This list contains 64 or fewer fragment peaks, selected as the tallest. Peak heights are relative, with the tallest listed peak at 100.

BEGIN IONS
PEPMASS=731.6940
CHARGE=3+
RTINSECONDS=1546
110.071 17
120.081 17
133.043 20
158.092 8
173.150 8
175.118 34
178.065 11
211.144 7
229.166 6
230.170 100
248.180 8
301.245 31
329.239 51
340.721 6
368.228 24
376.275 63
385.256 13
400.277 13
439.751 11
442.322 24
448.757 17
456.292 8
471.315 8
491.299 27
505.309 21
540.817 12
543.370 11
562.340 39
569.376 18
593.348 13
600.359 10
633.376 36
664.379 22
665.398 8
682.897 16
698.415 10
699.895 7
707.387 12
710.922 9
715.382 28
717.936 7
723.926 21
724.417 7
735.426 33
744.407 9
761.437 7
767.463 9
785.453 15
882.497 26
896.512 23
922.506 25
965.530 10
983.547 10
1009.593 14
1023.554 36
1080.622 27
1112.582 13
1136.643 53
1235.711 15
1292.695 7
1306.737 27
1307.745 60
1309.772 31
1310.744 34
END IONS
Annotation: {"y1": 376.275, "y2": 491.299, "y3": 562.340, "y4": 633.376, "y5": 761.437, "b2": 593.348, "b3": 664.379, "b4": 735.426, "b5": 882.497, "b6": 983.547, "b7": 1112.582, "y5-NH3": 744.407, "b6-H2O": 965.530, "immonium F": 120.081, "immonium C(cam)": 133.043, "cleaved tag": 230.170}
Best hit: (tmt)-YK(lac)AAFTEC(cam)C(cam)QAADK(tmt)
Reliability: 75%
Observed mass: 2192.060 Da

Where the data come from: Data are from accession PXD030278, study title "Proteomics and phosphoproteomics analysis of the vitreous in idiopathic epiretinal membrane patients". Sample source (organism): Homo sapiens. Experimental condition: material: vitreous humor. Proteins were proteolysed with trypsin. Mass spectrometer Orbitrap Exploris 480, fragmentation HCD.